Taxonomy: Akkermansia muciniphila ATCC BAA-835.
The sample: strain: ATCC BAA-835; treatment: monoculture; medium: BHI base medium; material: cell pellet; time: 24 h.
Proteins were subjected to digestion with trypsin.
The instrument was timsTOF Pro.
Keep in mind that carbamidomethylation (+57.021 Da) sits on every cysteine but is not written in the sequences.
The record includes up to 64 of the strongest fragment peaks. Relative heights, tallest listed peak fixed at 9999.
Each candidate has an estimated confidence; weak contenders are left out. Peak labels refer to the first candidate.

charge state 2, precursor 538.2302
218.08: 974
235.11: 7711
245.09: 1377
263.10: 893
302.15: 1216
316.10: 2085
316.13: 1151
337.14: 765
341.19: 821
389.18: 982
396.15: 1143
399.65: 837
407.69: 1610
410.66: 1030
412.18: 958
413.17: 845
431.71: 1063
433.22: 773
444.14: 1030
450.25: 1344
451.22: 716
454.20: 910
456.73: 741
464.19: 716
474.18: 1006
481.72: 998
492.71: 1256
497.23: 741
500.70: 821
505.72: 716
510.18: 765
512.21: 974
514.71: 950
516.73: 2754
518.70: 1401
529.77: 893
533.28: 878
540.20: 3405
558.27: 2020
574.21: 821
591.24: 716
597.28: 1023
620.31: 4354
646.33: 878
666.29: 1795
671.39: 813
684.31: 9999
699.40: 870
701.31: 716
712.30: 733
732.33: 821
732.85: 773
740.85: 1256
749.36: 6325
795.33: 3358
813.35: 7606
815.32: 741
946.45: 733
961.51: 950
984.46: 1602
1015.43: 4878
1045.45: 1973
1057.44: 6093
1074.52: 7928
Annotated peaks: 450.25: y3 | 597.28: y4 | 684.31: y5 | 813.35: y6 | 263.10: b2 | 433.22: y3-NH3 | 533.28: y4-CH4SO | 620.31: y5-CH4SO | 749.36: y6-CH4SO | 795.33: y6-H2O | 245.09: b2-H2O | 235.11: a2
Candidate peptides:
1) DFESM[Oxidation]QFR (prob. 0.99)
Monoisotopic mass: 1074.4440 Da; Precursor error: +1.7 ppm; Share of listed intensity explained: 38%; Bonds covered: 4 of 7; Organism: Akkermansia muciniphila